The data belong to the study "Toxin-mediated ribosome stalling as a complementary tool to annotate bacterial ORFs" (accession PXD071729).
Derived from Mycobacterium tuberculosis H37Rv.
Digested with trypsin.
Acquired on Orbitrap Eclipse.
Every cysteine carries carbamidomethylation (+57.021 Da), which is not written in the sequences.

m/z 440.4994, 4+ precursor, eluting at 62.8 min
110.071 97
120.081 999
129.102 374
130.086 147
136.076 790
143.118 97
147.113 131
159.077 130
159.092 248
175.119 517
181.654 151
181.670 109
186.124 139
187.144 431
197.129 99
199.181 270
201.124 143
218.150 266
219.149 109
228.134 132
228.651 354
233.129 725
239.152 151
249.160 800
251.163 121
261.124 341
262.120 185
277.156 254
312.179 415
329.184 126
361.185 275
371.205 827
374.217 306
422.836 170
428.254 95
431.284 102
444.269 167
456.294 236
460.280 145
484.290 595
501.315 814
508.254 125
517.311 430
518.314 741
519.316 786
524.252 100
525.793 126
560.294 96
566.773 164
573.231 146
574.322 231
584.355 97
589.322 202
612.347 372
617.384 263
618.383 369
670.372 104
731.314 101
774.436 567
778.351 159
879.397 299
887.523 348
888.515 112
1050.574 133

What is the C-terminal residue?
Lysine, i.e. K.

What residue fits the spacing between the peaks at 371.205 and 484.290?
Between the peaks lies a gap of 113.085, matching leucine or isoleucine (L/I), for which the residue mass is 113.084.

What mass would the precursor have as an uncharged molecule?
1757.968 Da, obtained as 4 × (m/z − 1.00728).

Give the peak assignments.
147.113 = y1 +K; 218.150 = y2 +A; 460.280 = y4 +IE; 589.322 = y5 +E; 774.436 = y7 +GK; 887.523 = y8 +I; 444.269 = y8++; 1050.574 = y9 +Y; 525.793 = y9++; 574.322 = y10++ +P; 371.205 = b3 +VRD; 484.290 = b4 +L; 612.347 = b5 +Q; 129.102 = y1-H2O; 130.086 = y1-NH3; 201.124 = y2-NH3; 329.184 = y3-H2O; 239.152 = b2-NH3; 120.081 = b2-NH3++; 456.294 = a4; 584.355 = a5; 428.254 = int. IGKE; 136.076 = Y immonium

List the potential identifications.
VRDLQPYIGKEIEAK
Reliability: almost certain
Other candidates: none in contention

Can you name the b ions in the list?
b3, b4 and b5.

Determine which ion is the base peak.
The peak at m/z 120.081 comes from b2-NH3++, that is, the first 2 residues (VR), charge 2+ after loss of ammonia.

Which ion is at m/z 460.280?
m/z 460.280 = y4; the last 4 residues (IEAK), charge 1+.

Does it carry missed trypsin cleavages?
Total missed: 2 (after R2 and K10).